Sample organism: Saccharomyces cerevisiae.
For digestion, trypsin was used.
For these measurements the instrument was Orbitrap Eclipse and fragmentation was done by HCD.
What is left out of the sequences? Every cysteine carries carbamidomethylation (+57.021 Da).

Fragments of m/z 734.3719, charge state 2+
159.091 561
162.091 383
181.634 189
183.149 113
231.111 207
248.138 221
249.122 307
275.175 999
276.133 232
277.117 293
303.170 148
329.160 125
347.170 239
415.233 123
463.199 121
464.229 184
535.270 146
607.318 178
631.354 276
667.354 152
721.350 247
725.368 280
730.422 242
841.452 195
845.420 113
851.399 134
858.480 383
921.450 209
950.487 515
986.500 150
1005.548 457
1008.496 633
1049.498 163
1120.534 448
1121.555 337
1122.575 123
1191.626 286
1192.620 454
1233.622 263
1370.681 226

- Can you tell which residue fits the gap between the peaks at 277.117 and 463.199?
  A gap of 186.082 fits tryptophan (W), residue mass 186.079.

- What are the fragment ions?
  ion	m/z
y_5+	631.354
y_6+	730.422
y_7+	858.480
y_8+	1005.548
y_9+	1191.626
b_2+	277.117
b_3+	463.199
y_7-NH3+	841.452
a_2+	249.122
precursor-H2O++	725.368
W immonium	159.091

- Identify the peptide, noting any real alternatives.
  FEWFQVWQAVK [0.99]

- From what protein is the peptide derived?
  High-affinity nicotinic acid transporter (TNA1, P53322), residues 305 to 315.

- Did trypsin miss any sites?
  No.

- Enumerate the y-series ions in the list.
  y5, y6, y7, y8 and y9.